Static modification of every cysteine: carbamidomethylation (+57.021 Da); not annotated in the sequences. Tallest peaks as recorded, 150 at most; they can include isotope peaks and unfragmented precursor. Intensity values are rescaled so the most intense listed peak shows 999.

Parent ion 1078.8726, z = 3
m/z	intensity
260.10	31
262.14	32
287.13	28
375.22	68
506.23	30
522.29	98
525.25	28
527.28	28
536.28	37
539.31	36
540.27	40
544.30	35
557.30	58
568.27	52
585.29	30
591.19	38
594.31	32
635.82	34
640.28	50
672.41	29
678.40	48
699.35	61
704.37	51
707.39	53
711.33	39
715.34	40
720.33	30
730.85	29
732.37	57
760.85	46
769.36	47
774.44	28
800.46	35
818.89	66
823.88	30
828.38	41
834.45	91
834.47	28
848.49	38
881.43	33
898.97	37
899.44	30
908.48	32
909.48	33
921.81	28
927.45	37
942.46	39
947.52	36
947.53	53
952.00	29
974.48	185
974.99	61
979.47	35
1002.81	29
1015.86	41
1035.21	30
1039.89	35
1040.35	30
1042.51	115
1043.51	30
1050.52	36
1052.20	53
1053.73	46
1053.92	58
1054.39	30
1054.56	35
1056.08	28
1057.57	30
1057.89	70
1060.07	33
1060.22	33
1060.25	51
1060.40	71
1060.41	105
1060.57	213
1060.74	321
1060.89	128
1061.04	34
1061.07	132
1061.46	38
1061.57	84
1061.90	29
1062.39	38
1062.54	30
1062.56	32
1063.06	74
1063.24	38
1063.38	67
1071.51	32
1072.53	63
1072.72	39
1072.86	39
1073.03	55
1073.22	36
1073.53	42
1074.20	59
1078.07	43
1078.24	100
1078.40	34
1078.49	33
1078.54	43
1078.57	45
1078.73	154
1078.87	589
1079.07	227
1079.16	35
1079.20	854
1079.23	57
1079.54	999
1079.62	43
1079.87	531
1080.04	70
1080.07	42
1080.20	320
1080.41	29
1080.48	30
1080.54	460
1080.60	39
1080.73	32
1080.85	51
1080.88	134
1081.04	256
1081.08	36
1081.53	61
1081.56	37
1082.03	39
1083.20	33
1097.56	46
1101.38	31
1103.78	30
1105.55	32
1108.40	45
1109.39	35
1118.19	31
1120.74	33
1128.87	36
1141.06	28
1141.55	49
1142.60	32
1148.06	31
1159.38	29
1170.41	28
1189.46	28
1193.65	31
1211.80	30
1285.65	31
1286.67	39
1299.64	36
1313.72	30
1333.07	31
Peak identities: 539.31 (y5), 828.38 (y7 +EC), 1042.51 (y9 +TL), 898.97 (y16^2), 1299.64 (y23^2), 1105.55 (y20-17^2), 506.23 (b5-18), 711.33 (b13-17^2), 760.85 (b14-17^2), 974.48 (b18-18^2), 1078.87 (parent^3), 974.99 (b18-18^2 M+1), 1043.51 (y9 M+1), 1079.20 (parent^3 M+1)
Best hit: GIEHSLIEENCGVVVESIQVTLECGLGHR
Probability: 90%
Modified residues: only the fixed ones | Calculated monoisotopic mass: 3233.5809 Da | Mass error: +4.7 ppm | Explained intensity: 19% | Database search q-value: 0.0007 | From protein: Intermembrane lipid transfer protein VPS13C (VPS13C, Q709C8) | Position in protein: 2266-2294 | Organism: Homo sapiens

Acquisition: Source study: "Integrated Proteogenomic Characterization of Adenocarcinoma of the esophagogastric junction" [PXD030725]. The biological material was derived from Homo sapiens. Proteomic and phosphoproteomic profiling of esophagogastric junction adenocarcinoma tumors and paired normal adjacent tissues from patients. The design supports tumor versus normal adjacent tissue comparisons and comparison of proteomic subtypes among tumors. The sample: material: esophagogastric junction tissue. Enzyme: trypsin. Source instrument: autoflex.